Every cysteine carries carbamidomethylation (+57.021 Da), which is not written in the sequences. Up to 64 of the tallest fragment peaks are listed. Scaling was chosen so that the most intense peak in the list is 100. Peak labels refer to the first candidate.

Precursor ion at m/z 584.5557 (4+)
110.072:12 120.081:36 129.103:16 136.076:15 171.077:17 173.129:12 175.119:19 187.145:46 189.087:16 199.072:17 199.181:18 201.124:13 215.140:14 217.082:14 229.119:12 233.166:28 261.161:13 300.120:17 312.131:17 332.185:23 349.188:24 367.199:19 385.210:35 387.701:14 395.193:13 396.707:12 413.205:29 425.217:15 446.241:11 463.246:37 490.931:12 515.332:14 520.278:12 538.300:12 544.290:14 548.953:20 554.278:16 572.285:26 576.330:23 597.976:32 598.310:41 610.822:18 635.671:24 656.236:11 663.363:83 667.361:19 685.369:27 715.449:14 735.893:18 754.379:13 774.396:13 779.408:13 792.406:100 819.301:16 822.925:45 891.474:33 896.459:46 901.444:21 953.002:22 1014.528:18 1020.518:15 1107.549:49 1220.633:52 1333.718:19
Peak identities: 175.119 is y1 +R, 463.246 is y3 +CK, 576.330 is y4 +I, 663.363 is y5 +S, 332.185 is y5^2, 792.406 is y6 +E, 396.707 is y6^2, 891.474 is y7 +V, 446.241 is y7^2, 1020.518 is y8 +E, 1107.549 is y9 +S, 554.278 is y9^2, 1220.633 is y10 +L, 610.822 is y10^2, 1333.718 is y11 +I, 667.361 is y11^2, 735.893 is y12^2 +H, 490.931 is y12^3, 779.408 is y13^2 +S, 822.925 is y14^2 +S, 548.953 is y14^3, 896.459 is y15^2 +F, 597.976 is y15^3, 953.002 is y16^2 +L, 635.671 is y16^3, 217.082 is b2 +ES, 774.396 is y6-H2O, 387.701 is y6-H2O^2, 199.072 is b2-H2O, 300.120 is b3-H2O, 413.205 is b4-H2O, 189.087 is a2, 173.129 is internal LS-CO, 187.145 is internal TI-CO, 201.124 is internal LS, 215.140 is internal TI, 229.119 is internal EV, 233.166 is internal LF-CO, 261.161 is internal LF, 312.131 is internal SSH, 425.217 is internal SSHI, 110.072 is imm. H, 120.081 is imm. F, 598.310 is y15^3 13C
Best hit: ESTILFSSHILSEVESICKR - 0.99
Molecular formula: C101H167N27O34S
Theoretical neutral mass: 2334.1889 Da
Mass error: +2.0 ppm
Bonds covered: 16 of 19
Stretches of unproven order: E1-S2, T3-I4, C18-K19

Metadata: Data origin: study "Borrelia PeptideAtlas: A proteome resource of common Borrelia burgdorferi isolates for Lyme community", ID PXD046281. organism=Borreliella burgdorferi. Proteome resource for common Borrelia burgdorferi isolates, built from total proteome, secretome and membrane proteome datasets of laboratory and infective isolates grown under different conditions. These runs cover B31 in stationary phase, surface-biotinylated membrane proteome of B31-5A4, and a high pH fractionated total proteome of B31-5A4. Sample details: run type: fraction series; strain: B31-5A4; extract: total proteome, high pH reversed-phase fractionation; fraction: fraction 10.